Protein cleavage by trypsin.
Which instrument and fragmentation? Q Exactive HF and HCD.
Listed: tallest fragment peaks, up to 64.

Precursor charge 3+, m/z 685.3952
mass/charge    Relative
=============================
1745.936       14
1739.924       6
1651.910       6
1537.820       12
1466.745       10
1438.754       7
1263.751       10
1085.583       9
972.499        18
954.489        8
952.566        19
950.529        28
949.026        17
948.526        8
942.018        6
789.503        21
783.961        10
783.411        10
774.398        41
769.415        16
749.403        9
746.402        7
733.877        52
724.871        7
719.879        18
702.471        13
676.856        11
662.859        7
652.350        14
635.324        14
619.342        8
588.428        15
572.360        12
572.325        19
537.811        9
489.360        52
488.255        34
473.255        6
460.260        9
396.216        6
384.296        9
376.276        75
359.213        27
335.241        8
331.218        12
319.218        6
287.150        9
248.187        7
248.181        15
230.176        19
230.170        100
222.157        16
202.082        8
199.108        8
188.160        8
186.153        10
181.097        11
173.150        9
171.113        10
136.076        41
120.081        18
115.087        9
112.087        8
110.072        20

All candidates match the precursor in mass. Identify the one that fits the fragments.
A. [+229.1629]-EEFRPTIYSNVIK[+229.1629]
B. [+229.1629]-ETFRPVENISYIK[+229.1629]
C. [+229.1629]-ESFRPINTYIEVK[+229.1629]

The answer is [+229.1629]-EEFRPTIYSNVIK[+229.1629], option A.

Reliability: 0.99
Annotated peaks: 112.087 is Imm-R-NH3; 120.081 is Imm-F; 136.076 is Imm-Y; 171.113 is internal-PT-CO; 181.097 is internal-PT-H2O; 199.108 is internal-PT; 202.082 is internal-SN; 230.170 is cleaved tag; 331.218 is a(1); 359.213 is b(1); 376.276 is y(1); 396.216 is b(4) 2+; 460.260 is a(2); 488.255 is b(2); 489.360 is y(2); 588.428 is y(3); 635.324 is b(3); 676.856 is b(9) 2+; 702.471 is y(4); 724.871 is b(10)-H2O 2+; 733.877 is b(10) 2+; 774.398 is b(4)-NH3; 783.411 is b(11) 2+; 783.961 is y(11) 2+; 789.503 is y(5); 952.566 is y(6); 972.499 is b(6)-NH3; 1085.583 is b(7)-NH3; 1263.751 is y(9); 1438.754 is a(10); 1466.745 is b(10)